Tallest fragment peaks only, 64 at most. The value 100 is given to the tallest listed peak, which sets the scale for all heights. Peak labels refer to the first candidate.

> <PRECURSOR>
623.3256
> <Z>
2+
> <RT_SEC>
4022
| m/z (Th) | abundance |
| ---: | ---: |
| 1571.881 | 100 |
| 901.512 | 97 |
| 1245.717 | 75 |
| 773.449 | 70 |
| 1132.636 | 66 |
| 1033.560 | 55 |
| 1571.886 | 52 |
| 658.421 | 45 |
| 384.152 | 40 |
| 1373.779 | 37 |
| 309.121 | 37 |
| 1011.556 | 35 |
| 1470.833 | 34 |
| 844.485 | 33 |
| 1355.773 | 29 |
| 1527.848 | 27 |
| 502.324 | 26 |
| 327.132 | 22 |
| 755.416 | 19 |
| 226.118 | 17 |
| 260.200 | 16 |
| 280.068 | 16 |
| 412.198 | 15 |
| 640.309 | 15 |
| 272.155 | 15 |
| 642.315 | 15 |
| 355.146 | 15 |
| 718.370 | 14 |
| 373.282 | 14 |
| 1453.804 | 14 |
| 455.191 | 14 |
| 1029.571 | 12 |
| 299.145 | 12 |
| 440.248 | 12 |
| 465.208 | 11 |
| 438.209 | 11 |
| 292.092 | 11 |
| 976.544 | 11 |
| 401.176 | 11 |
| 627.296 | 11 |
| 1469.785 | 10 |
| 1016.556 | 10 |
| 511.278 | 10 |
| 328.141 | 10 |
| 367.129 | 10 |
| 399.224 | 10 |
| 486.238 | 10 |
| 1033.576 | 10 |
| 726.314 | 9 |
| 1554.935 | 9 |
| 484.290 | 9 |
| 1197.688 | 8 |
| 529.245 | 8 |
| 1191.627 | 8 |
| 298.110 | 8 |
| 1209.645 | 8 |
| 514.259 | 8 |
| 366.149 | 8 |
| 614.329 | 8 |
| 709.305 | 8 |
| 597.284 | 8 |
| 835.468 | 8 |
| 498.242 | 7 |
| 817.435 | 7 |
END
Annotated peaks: 260.200 [y2], 327.132 [b3-H2O], 373.282 [y3], 384.152 [b4-H2O], 455.191 [b5-H2O], 502.324 [y4], 614.329 [p-H2O++], 658.421 [y6], 726.314 [b8-H2O], 773.449 [y7], 844.485 [y8], 901.512 [y9], 1011.556 [y10-H2O], 1029.571 [y10]
Suggested sequence: ESQGADGVELIK
Match probability: 99%
Modified residues: none | Chemical formula: C52H88N14O21 | Theoretical neutral mass: 1244.6248 Da | Precursor error: +9.5 ppm | Observed mass: 1244.637 Da | Order not fixed by the main ion series: E1-S2, G7-V8, I11-K12

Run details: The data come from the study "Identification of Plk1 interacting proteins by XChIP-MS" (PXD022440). Sampled organism(s): Xenopus laevis. Proteolytic enzyme: trypsin. The instrument in this experiment was TripleTOF 4600.